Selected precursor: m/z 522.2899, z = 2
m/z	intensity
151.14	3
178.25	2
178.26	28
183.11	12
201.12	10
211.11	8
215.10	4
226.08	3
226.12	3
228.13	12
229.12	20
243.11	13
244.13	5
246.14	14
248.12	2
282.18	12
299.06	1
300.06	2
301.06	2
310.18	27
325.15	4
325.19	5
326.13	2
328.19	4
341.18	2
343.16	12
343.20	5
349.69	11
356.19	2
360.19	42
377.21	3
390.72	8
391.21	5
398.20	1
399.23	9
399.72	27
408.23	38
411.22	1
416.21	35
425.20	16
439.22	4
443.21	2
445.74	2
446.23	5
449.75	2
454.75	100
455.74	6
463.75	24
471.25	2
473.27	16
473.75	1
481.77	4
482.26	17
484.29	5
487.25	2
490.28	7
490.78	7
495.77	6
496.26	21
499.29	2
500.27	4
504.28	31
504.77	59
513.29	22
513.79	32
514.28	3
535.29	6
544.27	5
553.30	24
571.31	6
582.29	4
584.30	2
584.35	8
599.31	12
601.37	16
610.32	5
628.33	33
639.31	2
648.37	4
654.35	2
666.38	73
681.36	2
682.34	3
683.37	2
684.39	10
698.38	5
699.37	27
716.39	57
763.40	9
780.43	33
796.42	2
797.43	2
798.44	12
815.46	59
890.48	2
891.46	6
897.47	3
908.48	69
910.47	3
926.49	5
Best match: EVVDKINQV, probability 99%
Modifications: none; Calculated mass: 1042.5659 Da; Cleavages seen: 7 of 8; Protein match: Nesprin-2 (SYNE2, Q8WXH0); Protein positions: 1589-1597; Observed mass: 1042.565 Da; Order not fixed by the main ion series: E1-V2
Peak annotations:
a2 201.12
b2-H2O 211.11
internal VD 215.10
y2-H2O 228.13
b2 229.12
internal NQ 243.11
internal DK 244.13
y2 246.14
b3-H2O 310.18
b3 328.19
y3-NH3 343.16
internal VDK 343.20
y6-H2O 2+ 349.69
internal INQ 356.19
y3 360.19
b7-H2O 2+ 390.72
b7-NH3 2+ 391.21
y7-H2O 2+ 399.23
b7 2+ 399.72
y7 2+ 408.23
b4-H2O 425.20
b4 443.21
b8-H2O 2+ 454.75
b8 2+ 463.75
internal DKIN 471.25
y4 473.27
internal KINQ 484.29
precursor-H2O 2+ 513.29
b5-H2O 553.30
b5 571.31
y5-NH3 584.35
y5 601.37
b6-H2O 666.38
b6 684.39
y6-H2O 698.38
y6-NH3 699.37
y6 716.39
b7-H2O 780.43
b7 798.44
y7 815.46
b8-H2O 908.48
b8 926.49

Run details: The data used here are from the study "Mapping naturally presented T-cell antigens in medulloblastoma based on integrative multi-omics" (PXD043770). In terms of species, the sample is from Homo sapiens. Sample conditions: material: brain tumor tissue; clinical group: medulloblastoma; extract: HLA class I immunoprecipitation (W6/32). Enzyme field: none; sample not digested. Spectra were recorded on Orbitrap Fusion Lumos using CID fragmentation.